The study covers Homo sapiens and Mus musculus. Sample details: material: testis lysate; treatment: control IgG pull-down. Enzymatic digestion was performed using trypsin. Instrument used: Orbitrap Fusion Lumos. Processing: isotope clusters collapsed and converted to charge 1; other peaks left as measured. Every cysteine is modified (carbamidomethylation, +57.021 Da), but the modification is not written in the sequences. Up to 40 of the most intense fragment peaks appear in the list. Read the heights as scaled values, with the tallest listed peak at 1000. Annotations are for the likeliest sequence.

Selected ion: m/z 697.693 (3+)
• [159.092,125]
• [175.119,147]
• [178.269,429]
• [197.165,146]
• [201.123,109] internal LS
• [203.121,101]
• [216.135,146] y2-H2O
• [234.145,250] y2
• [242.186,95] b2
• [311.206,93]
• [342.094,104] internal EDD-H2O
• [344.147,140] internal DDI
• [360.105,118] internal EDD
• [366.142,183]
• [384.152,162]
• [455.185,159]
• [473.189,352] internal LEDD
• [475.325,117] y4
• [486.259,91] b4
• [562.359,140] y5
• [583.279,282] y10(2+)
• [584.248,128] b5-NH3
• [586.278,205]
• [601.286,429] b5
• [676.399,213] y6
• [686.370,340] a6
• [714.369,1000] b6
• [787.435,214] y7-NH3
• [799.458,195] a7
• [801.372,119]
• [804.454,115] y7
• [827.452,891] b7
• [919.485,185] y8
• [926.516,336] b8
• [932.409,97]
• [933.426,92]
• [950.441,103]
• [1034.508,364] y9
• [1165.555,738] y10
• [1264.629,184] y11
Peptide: KLEDDILVMDDQNSKLSK
Reliability: 99%
Chemical formula: C88H151N23O33S
Theoretical neutral mass: 2090.0565 Da
Matched intensity: 77%
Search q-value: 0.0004
Protein match: Myosin-11 (Myh11, O08638)
Location: 982-999
Protein's organism: Mus musculus